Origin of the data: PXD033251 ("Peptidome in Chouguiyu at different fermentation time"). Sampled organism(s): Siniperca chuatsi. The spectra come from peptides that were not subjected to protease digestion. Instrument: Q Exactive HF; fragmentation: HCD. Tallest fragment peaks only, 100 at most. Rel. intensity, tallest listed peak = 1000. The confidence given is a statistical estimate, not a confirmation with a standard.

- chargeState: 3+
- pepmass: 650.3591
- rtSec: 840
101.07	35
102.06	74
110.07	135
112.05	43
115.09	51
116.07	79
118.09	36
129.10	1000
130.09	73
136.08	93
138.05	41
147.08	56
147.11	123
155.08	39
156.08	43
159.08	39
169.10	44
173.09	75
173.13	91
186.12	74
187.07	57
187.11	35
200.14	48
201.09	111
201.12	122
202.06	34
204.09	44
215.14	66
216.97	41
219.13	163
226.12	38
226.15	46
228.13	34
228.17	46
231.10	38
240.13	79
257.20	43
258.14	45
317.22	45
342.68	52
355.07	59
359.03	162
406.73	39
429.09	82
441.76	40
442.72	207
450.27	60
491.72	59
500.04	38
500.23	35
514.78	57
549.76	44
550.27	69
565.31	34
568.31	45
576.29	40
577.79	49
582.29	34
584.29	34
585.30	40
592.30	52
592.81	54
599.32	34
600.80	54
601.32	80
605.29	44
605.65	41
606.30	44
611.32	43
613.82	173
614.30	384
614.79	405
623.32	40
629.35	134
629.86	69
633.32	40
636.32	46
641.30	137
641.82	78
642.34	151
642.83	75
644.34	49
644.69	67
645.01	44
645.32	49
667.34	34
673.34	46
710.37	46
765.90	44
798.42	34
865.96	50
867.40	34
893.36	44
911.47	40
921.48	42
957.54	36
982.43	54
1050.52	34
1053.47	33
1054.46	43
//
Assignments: b2++ 129.10 | b12-H2O++ 613.82 | y2+ 219.13 | y2-H2O+ 201.12 | Imm-E 102.06 | parent-NH3+++ 644.69 | b9++ 450.27 | b10++ 514.78 | b17++ 865.96 | parent-H2O+++ 644.34 | b13++ 673.34 | b15++ 765.90 | b2+ 257.20 | y9+ 921.48 | b9-NH3++ 441.76 | y1+ 118.09 | y10+ 1050.52 | b11++ 565.31
Match: KKEGGKATVETDTGKTVTV [high]
Mods: none
Monoisotopic mass: 1948.0477 Da
Explained intensity: 28%
Cleavages seen: 8 of 18
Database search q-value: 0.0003
Observed mass: 1948.055 Da